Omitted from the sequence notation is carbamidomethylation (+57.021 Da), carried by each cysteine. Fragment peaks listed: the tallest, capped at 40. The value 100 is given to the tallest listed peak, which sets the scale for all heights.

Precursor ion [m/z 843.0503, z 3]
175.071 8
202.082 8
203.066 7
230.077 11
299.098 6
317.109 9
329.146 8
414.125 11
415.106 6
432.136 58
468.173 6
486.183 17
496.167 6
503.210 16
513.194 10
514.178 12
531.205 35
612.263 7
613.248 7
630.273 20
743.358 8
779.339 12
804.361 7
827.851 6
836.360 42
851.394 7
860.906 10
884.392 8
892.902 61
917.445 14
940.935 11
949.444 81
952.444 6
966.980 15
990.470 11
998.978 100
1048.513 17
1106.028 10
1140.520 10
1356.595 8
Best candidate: DSNDVVILNSNSESTTGEENKM(+15.99)K, probability 99%
Mods: oxidation on M22
Elemental formula: C100H167N29O45S
Backbone bonds with an ion: 12 of 22
Source protein: Condensin complex subunit capg-1 (capg-1, G5EFJ4)
Residues: 382-404
Species: Caenorhabditis elegans
Measured neutral mass: 2526.129 Da
Order not shown by the fragments: D1-S2, S10-N11, S12-E13, S14-T15, G17-K23
Identified fragments:
175.071 8 a2
202.082 8 int SN
203.066 7 b2
230.077 11 int ND
299.098 6 b3-H2O
317.109 9 b3
329.146 8 int NDV
414.125 11 b4-H2O
415.106 6 b4-NH3
432.136 58 b4
468.173 6 unassigned
486.183 17 unassigned
496.167 6 unassigned
503.210 16 a5
513.194 10 b5-H2O
514.178 12 b5-NH3
531.205 35 b5
612.263 7 b6-H2O
613.248 7 b6-NH3
630.273 20 b6
743.358 8 b7
779.339 12 y14^2
804.361 7 y15-CH4SO^2
827.851 6 y15-NH3^2
836.360 42 y15^2
851.394 7 y7
860.906 10 y16-CH4SO^2
884.392 8 y16-NH3^2
892.902 61 y16^2
917.445 14 y17-CH4SO^2
940.935 11 y17-NH3^2
949.444 81 y17^2
952.444 6 y8
966.980 15 y18-CH4SO^2
990.470 11 y18-NH3^2
998.978 100 y18^2
1048.513 17 y19^2
1106.028 10 y20^2
1140.520 10 y10
1356.595 8 y12

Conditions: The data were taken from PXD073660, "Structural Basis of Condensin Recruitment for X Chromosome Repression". Species of origin: Caenorhabditis elegans. Sample conditions: treatment: BS3 cross-linking; dose: 0.5 mM BS3; extract: in-gel trypsin digest of cross-linked bands. Digestion of the proteins employed trypsin. These spectra were measured on Orbitrap Ascend.